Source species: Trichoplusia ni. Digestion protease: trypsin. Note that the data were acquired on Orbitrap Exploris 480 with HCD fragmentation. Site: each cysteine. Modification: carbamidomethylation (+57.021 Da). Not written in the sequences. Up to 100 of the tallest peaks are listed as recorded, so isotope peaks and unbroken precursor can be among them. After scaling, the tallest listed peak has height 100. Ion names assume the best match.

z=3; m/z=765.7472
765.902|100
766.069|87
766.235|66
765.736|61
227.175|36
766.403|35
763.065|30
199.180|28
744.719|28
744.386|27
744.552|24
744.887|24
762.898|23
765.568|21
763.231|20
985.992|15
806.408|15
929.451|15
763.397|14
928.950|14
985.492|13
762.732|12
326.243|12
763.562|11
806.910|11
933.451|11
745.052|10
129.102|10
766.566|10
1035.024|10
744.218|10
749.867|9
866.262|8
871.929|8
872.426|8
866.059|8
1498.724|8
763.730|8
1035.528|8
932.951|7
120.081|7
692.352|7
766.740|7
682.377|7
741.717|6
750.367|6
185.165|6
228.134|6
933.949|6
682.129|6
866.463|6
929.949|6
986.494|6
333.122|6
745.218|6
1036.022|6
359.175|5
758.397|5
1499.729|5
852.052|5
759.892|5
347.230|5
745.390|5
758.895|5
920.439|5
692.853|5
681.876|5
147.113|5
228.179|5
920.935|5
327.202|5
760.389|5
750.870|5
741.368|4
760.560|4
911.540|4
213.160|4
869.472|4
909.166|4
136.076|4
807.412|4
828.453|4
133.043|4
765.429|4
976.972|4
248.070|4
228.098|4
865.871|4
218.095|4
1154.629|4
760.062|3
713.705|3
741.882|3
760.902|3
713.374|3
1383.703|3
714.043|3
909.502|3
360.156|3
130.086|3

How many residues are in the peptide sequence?
Residue count: 20.

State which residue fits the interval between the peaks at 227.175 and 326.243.
Here the gap is 99.068, a match for valine (V) with its residue mass of 99.068.

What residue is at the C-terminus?
K, lysine.

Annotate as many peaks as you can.
y1+ +K (147.113); y3+ +SI (347.230); y8+ (911.540); y10+ +NE (1154.629); y12+ +ND (1383.703); y12++ (692.352); y13+ +D (1498.724); y13++ (749.867); y14++ +I (806.408); y15++ +M (871.929); y16++ +N (928.950); y17++ +L (985.492); y18++ +V (1035.024); b2+ +LL (227.175); b3+ +V (326.243); y1-H2O+ (129.102); y1-NH3+ (130.086); y16-NH3++ (920.439); y17-NH3++ (976.972); a2+ (199.180); precursor-NH3+++ (760.062); internal-VLN (327.202); internal-LNM (359.175); internal-MID (360.156); b2+ iso1 (228.179); y12++ iso1 (692.853); y13++ iso1 (750.367); y13++ iso2 (750.870); precursor-NH3+++ iso1 (760.389); y14++ iso1 (806.910); y14++ iso2 (807.412); y15++ iso1 (872.426); y16-NH3++ iso1 (920.935); y16++ iso1 (929.451); y16++ iso2 (929.949); y17++ iso1 (985.992); y17++ iso2 (986.494); y18++ iso1 (1035.528); y18++ iso2 (1036.022); y13+ iso1 (1499.729)

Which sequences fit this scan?
LLVLNMIDNDNEGIRTHSIK, probability 90%

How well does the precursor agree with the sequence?
Against the calculated m/z of 765.7424, the error is +6.3 ppm.

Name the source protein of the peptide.
Symplekin-like (LOC113503924, A0A7E5WMB0), residues 145 to 164 (shared; other genes: 1).